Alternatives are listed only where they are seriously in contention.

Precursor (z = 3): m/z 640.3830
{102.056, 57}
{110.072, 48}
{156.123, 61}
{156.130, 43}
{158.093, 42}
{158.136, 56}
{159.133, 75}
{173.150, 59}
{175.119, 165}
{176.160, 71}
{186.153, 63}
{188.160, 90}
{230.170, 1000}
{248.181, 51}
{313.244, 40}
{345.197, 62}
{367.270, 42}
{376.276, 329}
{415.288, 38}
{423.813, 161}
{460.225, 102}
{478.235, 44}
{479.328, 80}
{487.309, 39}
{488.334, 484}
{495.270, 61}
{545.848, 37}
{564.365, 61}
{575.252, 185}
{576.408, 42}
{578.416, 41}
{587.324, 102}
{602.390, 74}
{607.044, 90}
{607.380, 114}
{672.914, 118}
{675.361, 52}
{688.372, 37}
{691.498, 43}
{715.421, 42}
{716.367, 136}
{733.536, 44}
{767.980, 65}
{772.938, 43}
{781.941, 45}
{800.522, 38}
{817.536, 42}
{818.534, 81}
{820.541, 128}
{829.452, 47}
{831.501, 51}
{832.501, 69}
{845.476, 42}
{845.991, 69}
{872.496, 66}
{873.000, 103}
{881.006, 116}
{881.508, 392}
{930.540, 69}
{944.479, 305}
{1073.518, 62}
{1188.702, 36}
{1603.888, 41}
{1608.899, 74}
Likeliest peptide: [TMT6plex]-EK[Succinyl]ELDELK[TMT6plex]K[TMT6plex], 90%
PTMs: a TMT 6/10/11-plex tag on the N-terminus, succinylation on K2, a TMT 6/10/11-plex tag on K8 and a TMT 6/10/11-plex tag on K9
Elemental formula: C77[13C]12H150N15[15N]3O27
Calculated mass: 1918.1231 Da
Error: +2.1 ppm
Intensity explained: 46%
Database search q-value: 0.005
Source protein: Sodium/potassium-transporting ATPase subunit alpha-2 (Atp1a2, Q6PIE5)
Taxon: Mus musculus
Measured neutral mass: 1918.127 Da
Peak annotations:
376.276: y(1)
733.536: y(2)
367.270: y(2)(2+)
423.813: y(3)(2+)
488.334: y(4)(2+)
545.848: y(5)(2+)
602.390: y(6)(2+)
587.324: b(2)
716.367: b(3)
829.452: b(4)
944.479: b(5)
1073.518: b(6)
479.328: y(4)-18(2+)
688.372: a(3)
715.421: int. DELK[TMT6plex]
102.056: immonium E
230.170: intact tag

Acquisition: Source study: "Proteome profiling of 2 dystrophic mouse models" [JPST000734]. Sampled organism(s): Mus musculus. The peptides result from digestion with trypsin. Measured on Q Exactive (HCD).